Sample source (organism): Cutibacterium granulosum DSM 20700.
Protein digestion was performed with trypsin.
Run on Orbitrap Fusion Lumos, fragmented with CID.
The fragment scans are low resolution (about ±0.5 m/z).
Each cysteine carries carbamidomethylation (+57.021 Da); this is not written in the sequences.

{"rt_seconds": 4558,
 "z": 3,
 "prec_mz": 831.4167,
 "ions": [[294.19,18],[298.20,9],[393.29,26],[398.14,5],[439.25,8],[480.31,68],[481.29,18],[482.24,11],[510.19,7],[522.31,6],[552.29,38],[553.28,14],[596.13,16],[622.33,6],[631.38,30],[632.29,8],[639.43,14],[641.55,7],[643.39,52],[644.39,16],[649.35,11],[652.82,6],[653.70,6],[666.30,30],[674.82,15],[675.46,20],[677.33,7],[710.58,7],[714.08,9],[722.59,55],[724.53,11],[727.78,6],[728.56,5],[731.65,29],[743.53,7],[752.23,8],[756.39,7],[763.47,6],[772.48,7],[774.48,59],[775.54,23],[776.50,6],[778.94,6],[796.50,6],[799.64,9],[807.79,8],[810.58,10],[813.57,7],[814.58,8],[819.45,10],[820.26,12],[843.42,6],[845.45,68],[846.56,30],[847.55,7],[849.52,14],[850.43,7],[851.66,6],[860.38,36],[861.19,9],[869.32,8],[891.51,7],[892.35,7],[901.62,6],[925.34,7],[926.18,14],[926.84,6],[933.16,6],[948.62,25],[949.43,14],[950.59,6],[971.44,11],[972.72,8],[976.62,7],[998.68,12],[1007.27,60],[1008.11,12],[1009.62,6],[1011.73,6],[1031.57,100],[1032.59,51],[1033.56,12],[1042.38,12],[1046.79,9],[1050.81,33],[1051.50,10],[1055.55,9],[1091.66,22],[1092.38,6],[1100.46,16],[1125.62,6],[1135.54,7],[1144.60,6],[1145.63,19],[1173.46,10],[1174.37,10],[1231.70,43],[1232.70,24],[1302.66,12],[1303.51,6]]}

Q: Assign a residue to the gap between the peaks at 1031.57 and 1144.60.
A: Between the peaks lies a gap of 113.03, matching leucine or isoleucine (L/I), for which the residue mass is 113.08.

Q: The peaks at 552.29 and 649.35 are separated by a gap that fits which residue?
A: Measured gap 97.06 versus residue mass 97.05: a match to proline (P).

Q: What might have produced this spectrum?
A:
  DHSVIPAEVNQASLWAMYSVFK: 99%

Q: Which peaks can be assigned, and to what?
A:
1031.57: y8
480.31: y4
845.45: y7
1007.27: b18++
774.48: y6
722.59: b14-H2O++
643.39: y5
1032.59: y8 M+1
1231.70: y10
552.29: b5
860.38: b16++
1050.81: b19++
631.38: b12++ or b6-H2O
846.56: y7 M+1
731.65: b14++
393.29: y3
948.62: b9
1232.70: y10 M+1
775.54: y6 M+1
294.19: y2
481.29: y4 M+1
644.39: y5 M+1
596.13: b11++
674.82: b13++
553.28: b5 M+1
949.43: b9 M+1
849.52: b8
1302.66: y11
649.35: b6
439.25: b4
756.39: y6-H2O
850.43: b8 M+1
1144.60: y9
1303.51: y11 M+1

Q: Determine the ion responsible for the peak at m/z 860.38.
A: The peak at m/z 860.38 is assigned to b16++, which represents the first 16 residues (DHSVIPAEVNQASLWA), charge 2+.

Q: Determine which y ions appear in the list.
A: y2, y3, y4, y5, y6, y7, y8, y9, y10 and y11.

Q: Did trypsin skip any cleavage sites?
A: Zero missed sites.

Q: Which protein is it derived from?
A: Multifunctional fusion protein (cpfC, U1EYM2), residues 581 to 602 (other genes whose proteins hold it: 1).